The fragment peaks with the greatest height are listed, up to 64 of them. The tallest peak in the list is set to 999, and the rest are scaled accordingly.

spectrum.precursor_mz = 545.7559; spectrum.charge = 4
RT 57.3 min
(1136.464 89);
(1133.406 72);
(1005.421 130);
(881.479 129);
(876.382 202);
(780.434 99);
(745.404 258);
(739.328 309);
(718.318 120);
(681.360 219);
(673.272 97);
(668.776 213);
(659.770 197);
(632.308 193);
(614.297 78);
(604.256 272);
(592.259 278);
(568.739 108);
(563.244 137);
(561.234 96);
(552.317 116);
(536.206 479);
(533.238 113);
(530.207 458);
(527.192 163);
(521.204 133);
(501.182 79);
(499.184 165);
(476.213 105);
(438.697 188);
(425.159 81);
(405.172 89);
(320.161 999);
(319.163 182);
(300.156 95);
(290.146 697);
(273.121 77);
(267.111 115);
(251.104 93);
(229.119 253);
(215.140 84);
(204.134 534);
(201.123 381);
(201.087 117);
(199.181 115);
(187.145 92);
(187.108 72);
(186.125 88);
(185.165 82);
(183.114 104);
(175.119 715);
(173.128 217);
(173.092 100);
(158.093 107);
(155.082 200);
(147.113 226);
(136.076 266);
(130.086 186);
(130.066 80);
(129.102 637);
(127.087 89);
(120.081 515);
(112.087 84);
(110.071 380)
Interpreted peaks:
ion	m/z
imm. H	110.071
imm. F	120.081
y1-H2O	129.102
y1-NH3	130.086
y1	147.113
y2-H2O	186.125
y2-NH3	187.108
y2	204.134
VEA internal	300.156
y3	319.163
y8++	438.697
y10++	568.739
y6	592.259
y11++	604.256
b6-H2O	614.297
b6	632.308
y12-H2O++	659.770
y12++	668.776
y13++	718.318
y7	739.328
y8	876.382
y9	1005.421
y10	1136.464
Best hit: VKEGMSIVEAMEHFGSEN[+0.9840]GK [0.98]
Theoretical neutral mass: 2178.9926 Da; Cleavages seen: 12 of 19; Measured neutral mass: 2178.994 Da; Stretches of unproven order: V1-S6, G15-E17

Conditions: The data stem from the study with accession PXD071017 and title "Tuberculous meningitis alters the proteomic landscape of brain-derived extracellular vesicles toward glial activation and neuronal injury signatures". Sample from Oryctolagus cuniculus. The sample: material: brain-derived extracellular vesicles. The sample was digested using trypsin. Which instrument? Orbitrap Exploris 240.